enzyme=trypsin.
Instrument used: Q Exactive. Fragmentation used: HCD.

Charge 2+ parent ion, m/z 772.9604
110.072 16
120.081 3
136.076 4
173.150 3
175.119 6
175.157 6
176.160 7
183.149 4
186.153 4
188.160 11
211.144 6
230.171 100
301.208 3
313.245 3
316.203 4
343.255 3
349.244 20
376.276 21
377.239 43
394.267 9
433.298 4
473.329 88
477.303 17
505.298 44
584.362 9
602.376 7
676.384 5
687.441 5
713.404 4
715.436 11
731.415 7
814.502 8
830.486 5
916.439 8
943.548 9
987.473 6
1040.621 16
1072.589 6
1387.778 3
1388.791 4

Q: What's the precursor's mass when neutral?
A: Computed: 1543.906 Da. Method: (m/z − 1.00728) × 2.

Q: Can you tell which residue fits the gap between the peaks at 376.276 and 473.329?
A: gap=97.053; residue=proline (P); residue mass=97.053

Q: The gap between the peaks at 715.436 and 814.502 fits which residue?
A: Spacing 99.066 -> valine (V), residue mass 99.068.

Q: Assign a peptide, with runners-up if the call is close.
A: [TMT6plex]-FQPLVEEPK[TMT6plex] (very high, 99%)

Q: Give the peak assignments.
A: [(230.171, "whole tag"), (473.329, "y2"), (505.298, "b2"), (377.239, "b1"), (376.276, "y1"), (349.244, "a1"), (477.303, "a2"), (1040.621, "y7"), (715.436, "b4"), (943.548, "b6"), (584.362, "y3-H2O"), (814.502, "b5"), (731.415, "y4"), (602.376, "y3"), (211.144, "internal PL"), (1072.589, "b7"), (687.441, "a4"), (830.486, "y5"), (183.149, "internal PL-CO"), (713.404, "y4-H2O"), (120.081, "immonium F")]

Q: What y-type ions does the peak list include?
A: y1, y2, y3, y4, y5 and y7.

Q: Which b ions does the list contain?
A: b1, b2, b4, b5, b6 and b7.

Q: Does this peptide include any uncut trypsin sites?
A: The peptide contains none.